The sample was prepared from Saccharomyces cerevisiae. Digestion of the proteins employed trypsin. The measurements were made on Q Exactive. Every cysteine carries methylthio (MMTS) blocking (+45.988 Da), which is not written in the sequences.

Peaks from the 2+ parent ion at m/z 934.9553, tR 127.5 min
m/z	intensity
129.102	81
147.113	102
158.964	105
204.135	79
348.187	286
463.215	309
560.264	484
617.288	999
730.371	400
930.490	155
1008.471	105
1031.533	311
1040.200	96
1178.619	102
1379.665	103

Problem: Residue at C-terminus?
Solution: That is lysine (K).

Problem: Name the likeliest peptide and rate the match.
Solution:
1) VGFGESNFTSIIGPN[Deamidated]GSGK, 98%

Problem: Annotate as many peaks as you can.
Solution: [(147.113, "y1"), (204.135, "y2"), (348.187, "y4"), (463.215, "y5"), (560.264, "y6"), (617.288, "y7"), (730.371, "y8"), (930.490, "y10"), (1031.533, "y11"), (1178.619, "y12"), (1379.665, "y14"), (129.102, "a2")]

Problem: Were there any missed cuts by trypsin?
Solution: It has none.

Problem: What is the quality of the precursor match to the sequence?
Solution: +0.4 ppm, based on a calculated m/z of 934.9549.

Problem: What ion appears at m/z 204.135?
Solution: The ion at m/z 204.135 is y2, corresponding to the last 2 residues (GK), charge 1+.